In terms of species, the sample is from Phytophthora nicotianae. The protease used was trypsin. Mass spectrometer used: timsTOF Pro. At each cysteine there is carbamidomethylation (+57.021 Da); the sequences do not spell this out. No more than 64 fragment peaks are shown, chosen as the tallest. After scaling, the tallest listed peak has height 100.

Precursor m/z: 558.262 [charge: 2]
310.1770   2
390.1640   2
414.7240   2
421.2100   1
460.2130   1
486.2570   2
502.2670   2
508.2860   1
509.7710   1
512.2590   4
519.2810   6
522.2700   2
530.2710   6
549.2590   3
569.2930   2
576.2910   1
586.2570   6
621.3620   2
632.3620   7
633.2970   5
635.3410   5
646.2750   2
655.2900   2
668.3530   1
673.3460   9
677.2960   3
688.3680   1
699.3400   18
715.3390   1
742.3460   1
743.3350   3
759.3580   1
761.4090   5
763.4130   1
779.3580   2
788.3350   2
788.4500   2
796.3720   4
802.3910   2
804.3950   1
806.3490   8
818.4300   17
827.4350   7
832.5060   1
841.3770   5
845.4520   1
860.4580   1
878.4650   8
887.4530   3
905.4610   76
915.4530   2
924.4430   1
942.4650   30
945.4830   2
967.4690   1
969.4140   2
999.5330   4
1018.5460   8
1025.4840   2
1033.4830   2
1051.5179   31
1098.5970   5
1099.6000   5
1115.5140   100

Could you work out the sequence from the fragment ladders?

The precursor's neutral mass is 1114.509 Da, given m/z 558.262 and charge 2+.

Series: y; read from: C-terminus; start: water plus a proton (19.018):
y2 310.1770: +291.1592 = a gap (could be K + Y, in either order)
y4 586.2570: +276.0800 = a gap (could be E + M(+15.99), in either order)
y5 699.3400: +113.0830 = L/I
y6 827.4350: +128.0950 = K
y7 942.4650: +115.0300 = D
Subtracting the last y ion from MH+: 173.05 = M with the terminal +42.01

Start at 1.007 (a proton) and follow the b series from the N-terminus:
b? 530.2710: +529.2637 = an unassigned stretch
b? 677.2960: +147.0250 = M(+15.99)
b? 806.3490: +129.0530 = E
b? 969.4140: +163.0650 = Y
Step from the last b ion to MH+ less water: 128.09 = K

The match is the peptide [Acetyl]-MDKLM[Oxidation]EYK. Its calculated mass is 1114.504 Da. Note that the steps do not separate L from I.

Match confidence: 0.99
Ions assigned:
310.1770  y2
421.2100  y3-H2O
512.2590  b4-H2O
530.2710  b4
549.2590  p-H2O++
586.2570  y4
635.3410  y5-CH4SO
677.2960  b5
699.3400  y5
742.3460  b6-CH4SO
788.3350  b6-H2O
806.3490  b6
827.4350  y6
878.4650  y7-CH4SO
924.4430  y7-H2O
942.4650  y7
969.4140  b7
1115.5140  p